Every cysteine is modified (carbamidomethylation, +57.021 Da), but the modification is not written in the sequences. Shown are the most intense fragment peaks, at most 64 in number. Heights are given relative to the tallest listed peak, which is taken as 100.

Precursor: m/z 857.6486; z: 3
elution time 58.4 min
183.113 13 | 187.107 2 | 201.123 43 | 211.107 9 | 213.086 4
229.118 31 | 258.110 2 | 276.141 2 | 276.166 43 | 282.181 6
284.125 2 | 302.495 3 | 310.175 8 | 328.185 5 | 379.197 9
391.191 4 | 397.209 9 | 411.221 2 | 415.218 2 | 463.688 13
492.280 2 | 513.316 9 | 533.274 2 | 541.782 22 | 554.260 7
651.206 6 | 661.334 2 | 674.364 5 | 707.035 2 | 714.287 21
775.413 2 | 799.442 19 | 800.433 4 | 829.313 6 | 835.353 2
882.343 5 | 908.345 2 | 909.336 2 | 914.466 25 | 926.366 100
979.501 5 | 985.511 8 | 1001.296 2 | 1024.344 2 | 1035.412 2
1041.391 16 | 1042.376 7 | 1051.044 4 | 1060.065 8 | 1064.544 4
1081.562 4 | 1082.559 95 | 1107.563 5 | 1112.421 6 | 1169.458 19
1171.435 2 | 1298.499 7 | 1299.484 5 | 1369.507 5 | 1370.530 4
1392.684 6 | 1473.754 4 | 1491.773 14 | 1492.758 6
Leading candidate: EVVSLTEACCAEGADPDCYDTR plus an iron(III) ion in place of three protons (+52.911 Da), site not determined
Match probability: 90%
Other possibilities: nothing close
From protein: Vitamin D-binding protein (GC, P02774)
Organism: Homo sapiens
Peaks accounted for:
187.107: int(VS)
201.123: a2
211.107: b2-H2O
213.086: int(DP)
229.118: b2
258.110: int(AEG)
276.166: y2
284.125: int(ADP)
310.175: b3-H2O
328.185: b3
391.191: y3
397.209: b4-H2O
415.218: b4
463.688: y7++
554.260: y4
651.206: int(PDCYD)
714.287: y5
829.313: y6
882.343: b8
908.345: y7-H2O
909.336: y7-NH3
926.366: y7
1024.344: b9-H2O
1041.391: y8
1042.376: b9
1112.421: y9
1169.458: y10
1298.499: y11
1369.507: y12

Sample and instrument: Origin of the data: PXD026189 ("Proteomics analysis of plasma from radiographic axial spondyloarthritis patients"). The sample was sourced from Homo sapiens. The sample: material: depleted plasma; treatment: adalimumab; clinical group: axial spondyloarthritis, responder. Cleavage enzyme: trypsin. The peptides were measured on Q Exactive HF.